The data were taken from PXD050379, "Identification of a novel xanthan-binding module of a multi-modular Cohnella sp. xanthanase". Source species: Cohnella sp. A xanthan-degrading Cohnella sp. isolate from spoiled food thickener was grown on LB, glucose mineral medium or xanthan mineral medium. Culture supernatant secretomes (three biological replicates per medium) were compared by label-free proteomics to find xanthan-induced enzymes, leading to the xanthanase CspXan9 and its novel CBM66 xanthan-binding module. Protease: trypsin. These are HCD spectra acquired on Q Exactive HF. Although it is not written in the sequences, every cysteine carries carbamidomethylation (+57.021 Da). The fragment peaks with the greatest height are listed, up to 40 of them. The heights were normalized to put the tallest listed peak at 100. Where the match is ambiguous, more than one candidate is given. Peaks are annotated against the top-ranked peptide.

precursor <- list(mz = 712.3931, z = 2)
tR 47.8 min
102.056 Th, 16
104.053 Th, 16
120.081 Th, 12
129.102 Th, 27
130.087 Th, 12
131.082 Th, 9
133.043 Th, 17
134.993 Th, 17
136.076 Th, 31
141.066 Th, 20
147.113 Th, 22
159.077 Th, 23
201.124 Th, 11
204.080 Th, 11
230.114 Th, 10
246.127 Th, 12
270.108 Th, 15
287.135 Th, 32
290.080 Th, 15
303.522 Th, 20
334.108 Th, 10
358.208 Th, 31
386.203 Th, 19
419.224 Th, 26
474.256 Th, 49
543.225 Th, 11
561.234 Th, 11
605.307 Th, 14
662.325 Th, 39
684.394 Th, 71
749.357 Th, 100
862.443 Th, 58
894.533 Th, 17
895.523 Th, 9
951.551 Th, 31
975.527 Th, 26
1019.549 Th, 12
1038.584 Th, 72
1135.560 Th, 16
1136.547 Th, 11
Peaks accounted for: 147.113 [y1 +K], 474.256 [y4 +PTE], 684.394 [y6 +PL], 894.533 [y8 +PI], 951.551 [y9 +G], 1038.584 [y10 +S], 159.077 [b2 +TG], 230.114 [b3 +A], 287.135 [b4 +G], 386.203 [b5 +V], 129.102 [y1-H2O], 130.087 [y1-NH3], 141.066 [b2-H2O], 131.082 [a2], 358.208 [a5], 102.056 [immonium E]
ID: TGAGVSGPIPLPTEK
Confidence in the match: firm
PTMs: none | Theoretical neutral mass: 1422.7718 Da | Mass error: -0.1 ppm | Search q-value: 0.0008